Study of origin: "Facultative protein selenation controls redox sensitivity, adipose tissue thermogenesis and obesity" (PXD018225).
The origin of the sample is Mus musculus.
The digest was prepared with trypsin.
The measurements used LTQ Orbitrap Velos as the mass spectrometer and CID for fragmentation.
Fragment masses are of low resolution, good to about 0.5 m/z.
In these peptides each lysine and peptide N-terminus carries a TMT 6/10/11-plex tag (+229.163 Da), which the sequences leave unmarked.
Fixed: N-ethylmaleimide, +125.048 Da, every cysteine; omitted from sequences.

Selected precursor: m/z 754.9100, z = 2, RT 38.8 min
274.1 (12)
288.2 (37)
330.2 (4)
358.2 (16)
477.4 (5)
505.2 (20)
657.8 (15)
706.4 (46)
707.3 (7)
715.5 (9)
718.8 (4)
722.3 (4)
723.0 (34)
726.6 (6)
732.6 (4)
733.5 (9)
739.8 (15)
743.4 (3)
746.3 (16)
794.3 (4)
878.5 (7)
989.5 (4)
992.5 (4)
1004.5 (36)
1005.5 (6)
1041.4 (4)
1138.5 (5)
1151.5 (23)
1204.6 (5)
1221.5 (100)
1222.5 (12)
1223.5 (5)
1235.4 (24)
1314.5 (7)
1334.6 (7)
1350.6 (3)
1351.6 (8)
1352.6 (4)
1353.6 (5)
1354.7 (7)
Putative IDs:
1) QFPLYNNDIR (99%)
PTMs: only the fixed ones
Calculated mass: 1507.7986 Da
Explained intensity: 54%
Cleavages seen: 7 of 9
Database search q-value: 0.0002
Protein: Selenocysteine insertion sequence-binding protein 2-like (Secisbp2l, Q6A098)
Measured neutral mass: 1507.805 Da
Order not shown by the fragments: P3-L4, N7-D8
Marked peaks: 288.2 y2, 330.2 a1, 358.2 b1, 477.4 a2, 505.2 b2, 715.5 b4, 794.3 y6, 878.5 b5, 992.5 b6, 1004.5 y8, 1005.5 y8 isotope, 1151.5 y9, 1204.6 b8-NH3, 1221.5 b8, 1222.5 b8 isotope, 1334.6 b9